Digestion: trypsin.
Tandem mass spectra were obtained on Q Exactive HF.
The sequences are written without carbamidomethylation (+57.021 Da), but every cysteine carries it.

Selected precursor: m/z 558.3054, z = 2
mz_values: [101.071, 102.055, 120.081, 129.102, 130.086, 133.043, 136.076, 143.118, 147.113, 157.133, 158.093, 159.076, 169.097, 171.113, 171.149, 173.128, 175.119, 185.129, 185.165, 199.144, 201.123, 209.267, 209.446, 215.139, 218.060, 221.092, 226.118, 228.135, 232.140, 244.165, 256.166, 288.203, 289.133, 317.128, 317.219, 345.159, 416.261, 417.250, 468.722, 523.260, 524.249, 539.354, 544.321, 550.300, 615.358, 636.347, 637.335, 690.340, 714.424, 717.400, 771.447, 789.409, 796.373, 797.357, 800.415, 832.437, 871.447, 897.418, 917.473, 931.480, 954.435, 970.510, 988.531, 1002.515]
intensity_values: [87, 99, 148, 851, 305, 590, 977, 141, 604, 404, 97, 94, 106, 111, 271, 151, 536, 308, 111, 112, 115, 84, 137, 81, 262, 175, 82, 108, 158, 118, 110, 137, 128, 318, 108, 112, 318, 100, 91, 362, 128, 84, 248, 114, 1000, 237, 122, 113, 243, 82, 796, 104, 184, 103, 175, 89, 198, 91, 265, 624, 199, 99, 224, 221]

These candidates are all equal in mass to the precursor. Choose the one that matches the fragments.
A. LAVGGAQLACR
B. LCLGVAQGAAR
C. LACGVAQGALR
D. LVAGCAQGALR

The answer is C, LACGVAQGALR. Ion types: b and y; matched: 4 for A, 2 for B, 11 for C and 6 for D.

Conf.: high, 99%
Peak identities: 101.071 = immonium Q; 133.043 = immonium C(cam); 157.133 = a2; 158.093 = y1-NH3; 175.119 = y1; 185.129 = b2; 228.135 = int GVA; 288.203 = y2; 317.128 = int CGV; 345.159 = b3; 416.261 = y4; 544.321 = y5; 615.358 = y6; 714.424 = y7; 771.447 = y8; 931.480 = y9; 1002.515 = y10